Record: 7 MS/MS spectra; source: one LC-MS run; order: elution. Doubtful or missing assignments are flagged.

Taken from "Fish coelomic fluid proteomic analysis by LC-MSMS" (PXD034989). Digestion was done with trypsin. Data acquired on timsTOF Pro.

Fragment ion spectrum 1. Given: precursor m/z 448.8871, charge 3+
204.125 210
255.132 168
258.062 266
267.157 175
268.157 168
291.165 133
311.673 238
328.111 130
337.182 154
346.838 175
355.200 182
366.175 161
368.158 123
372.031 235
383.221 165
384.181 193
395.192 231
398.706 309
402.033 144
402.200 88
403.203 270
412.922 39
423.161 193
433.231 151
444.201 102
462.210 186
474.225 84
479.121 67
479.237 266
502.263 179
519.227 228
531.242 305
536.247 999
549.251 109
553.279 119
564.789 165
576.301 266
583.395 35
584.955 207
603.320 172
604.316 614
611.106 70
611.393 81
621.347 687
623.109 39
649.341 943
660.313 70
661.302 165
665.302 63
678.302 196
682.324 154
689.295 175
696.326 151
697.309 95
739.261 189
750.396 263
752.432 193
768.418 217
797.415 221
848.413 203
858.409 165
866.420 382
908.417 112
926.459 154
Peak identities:
291.165,y3
398.706,b7^2
402.200,y4-18
462.210,b4-17
479.237,b4
519.227,b5-17
531.242,y5-18
536.247,b5
549.251,y5
621.347,a6
649.341,b6
678.302,y6-18
696.326,y6
848.413,y8-18
866.420,y8
908.417,b8-17
Best candidate: [Gln->pyro-Glu]-QRPNGIFEESGK (0.90)

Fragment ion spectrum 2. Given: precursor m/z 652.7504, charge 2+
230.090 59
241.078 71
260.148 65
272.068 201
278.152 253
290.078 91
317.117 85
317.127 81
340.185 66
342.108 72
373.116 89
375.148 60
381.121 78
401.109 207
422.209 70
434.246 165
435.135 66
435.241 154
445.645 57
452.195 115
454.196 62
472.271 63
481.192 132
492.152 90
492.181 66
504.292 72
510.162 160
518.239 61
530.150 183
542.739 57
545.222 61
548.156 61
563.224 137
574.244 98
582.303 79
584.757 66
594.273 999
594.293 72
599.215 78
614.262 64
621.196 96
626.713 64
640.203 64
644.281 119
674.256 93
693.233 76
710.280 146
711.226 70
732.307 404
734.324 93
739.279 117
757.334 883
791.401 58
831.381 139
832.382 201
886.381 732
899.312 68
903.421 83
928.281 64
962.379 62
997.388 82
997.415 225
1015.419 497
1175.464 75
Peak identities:
272.068,b2-18
278.152,y2
290.078,b2
317.127,internal C[Carbamidomethyl]GV
381.121,internal YC[Carbamidomethyl]G
401.109,b3-18
434.246,y4
510.162,internal EYC[Carbamidomethyl]G
530.150,b4-18
548.156,b4
594.273,y5
711.226,b5
757.334,y6
886.381,y7
928.281,b7
997.415,y8-18
1015.419,y8
1175.464,y9
Best candidate: EC[Carbamidomethyl]EEYC[Carbamidomethyl]GVMK (0.99)

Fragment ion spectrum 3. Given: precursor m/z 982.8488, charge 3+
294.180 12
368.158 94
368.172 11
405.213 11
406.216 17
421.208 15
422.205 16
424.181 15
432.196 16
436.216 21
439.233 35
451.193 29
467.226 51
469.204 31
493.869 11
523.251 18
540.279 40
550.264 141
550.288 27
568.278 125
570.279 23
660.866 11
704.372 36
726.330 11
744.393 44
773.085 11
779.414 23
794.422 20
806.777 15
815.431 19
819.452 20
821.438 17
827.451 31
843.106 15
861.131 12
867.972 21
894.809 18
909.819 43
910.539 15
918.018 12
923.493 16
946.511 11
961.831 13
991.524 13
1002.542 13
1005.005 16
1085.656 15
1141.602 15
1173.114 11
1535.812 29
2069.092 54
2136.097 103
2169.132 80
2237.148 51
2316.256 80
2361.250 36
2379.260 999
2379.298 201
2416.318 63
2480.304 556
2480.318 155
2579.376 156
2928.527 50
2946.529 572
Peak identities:
368.158,b3
405.213,internal GFVT
439.233,a4
467.226,b4
540.279,a5
550.264,b5-18
568.278,b5
867.972,y16^2
1141.602,y21^2
2169.132,y20
2361.250,y22-18
2379.260,y22
2416.318,y23-64
2480.318,y23
2579.376,y24
2946.529,p
Best candidate: YGFVTPLTSM[Oxidation]VVTKPQGETSQVAHKPK (0.60)

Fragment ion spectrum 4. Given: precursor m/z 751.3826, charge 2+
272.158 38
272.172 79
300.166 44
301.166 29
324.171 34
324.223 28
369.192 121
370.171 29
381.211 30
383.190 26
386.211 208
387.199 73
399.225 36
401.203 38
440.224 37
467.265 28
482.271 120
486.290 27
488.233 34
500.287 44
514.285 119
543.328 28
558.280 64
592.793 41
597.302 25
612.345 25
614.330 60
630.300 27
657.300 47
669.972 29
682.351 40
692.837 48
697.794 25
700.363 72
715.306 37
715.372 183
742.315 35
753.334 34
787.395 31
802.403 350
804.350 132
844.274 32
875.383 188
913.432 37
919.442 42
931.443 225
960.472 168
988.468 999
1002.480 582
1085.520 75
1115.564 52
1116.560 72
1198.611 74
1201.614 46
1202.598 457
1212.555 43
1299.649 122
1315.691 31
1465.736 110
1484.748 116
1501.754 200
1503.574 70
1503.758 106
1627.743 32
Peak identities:
272.158,internal SIA
272.172,a2
300.166,b2
369.192,b3-18
383.190,internal EVPG
386.211,y4
387.199,b3
401.203,internal SIAE
482.271,b4-18
500.287,b4
558.280,y11^2
592.793,y12-18^2
597.302,y6-17
614.330,y6
682.351,b6-18
700.363,b6
715.372,y7
787.395,b7
802.403,y8
913.432,y9-18
931.443,y9
1002.480,y10
1115.564,y11
1116.560,b10
1202.598,y12
1315.691,y13
1501.754,p
Best candidate: WISIAESTEVPGGR (0.99)
Further peaks fit a co-eluting peptide: RIC[Carbamidomethyl]QMDAIPITSP (2+, m/z 751.38): y5 514.285, b6 804.350, b7 875.383, b8 988.468, b9 1085.520, b11 1299.649

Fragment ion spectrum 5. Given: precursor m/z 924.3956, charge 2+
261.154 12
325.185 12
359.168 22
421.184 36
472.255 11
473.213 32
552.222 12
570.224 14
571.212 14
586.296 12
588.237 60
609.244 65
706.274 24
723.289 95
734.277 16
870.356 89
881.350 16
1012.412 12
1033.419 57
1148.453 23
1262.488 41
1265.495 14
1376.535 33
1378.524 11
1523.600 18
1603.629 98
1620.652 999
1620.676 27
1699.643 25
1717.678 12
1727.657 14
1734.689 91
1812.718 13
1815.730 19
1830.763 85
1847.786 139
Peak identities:
261.154,y2
325.185,b3
359.168,internal NPF
421.184,y3
472.255,b4
473.213,internal NPFN
552.222,y4
586.296,b5
588.237,internal PFNND
609.244,y5
723.289,y6
870.356,y7
1033.419,y8
1148.453,y9
1262.488,y10
1376.535,y11
1523.600,y12
1603.629,y13-17
1620.652,y13
1717.678,y14-17
1734.689,y14
1847.786,p
Best candidate: INPFNNDYFNGMC[Carbamidomethyl]NK (0.99)

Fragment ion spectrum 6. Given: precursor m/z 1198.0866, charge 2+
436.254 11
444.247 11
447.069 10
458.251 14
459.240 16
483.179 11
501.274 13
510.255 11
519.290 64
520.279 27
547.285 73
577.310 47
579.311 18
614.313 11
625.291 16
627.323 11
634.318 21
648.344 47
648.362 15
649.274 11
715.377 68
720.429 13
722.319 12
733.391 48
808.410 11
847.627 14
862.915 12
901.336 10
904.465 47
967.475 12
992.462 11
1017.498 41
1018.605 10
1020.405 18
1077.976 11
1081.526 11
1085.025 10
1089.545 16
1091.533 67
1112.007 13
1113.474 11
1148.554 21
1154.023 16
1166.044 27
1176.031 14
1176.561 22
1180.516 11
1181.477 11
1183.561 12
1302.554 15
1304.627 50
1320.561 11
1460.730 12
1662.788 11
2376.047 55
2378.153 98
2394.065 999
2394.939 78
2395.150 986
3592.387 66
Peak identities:
519.290,a5
520.279,y4
547.285,b5
577.310,y5
634.318,b6
648.344,y6
715.377,b7-18
733.391,b7
904.465,y10
992.462,b10
1089.545,y12
1091.533,b11
1148.554,b12
1176.561,y13
1304.627,y15
1460.730,y17
1662.788,y19
2395.150,p
Best candidate: SFQLASVDSGVGASANGGAAAGPFTR (0.99)

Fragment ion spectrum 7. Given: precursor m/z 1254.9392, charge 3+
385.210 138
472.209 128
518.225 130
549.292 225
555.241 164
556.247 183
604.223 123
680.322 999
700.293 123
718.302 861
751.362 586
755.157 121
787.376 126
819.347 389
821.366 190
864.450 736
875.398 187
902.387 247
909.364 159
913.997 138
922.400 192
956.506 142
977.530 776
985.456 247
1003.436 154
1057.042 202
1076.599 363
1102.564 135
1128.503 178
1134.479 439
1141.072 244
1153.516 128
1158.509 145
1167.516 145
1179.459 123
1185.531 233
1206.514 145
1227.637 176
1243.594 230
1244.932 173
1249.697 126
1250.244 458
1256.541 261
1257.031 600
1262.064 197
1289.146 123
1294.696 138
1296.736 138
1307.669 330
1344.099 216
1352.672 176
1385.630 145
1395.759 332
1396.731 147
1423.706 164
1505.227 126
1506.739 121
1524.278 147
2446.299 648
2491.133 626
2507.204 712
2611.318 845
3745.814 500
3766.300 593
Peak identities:
549.292,y5
555.241,b5
680.322,y6
700.293,b6-18
718.302,b6
751.362,y7
819.347,b7
864.450,y8
902.387,b8-18
956.506,y18^2
977.530,y9
1003.436,b9-18
1076.599,y10
1134.479,b10-18
1294.696,y12
1395.759,y13
2611.318,y26
Best candidate: EDNPVYTTTMTGGVQGAESQSTLTAFVLIAMTEATK (0.90)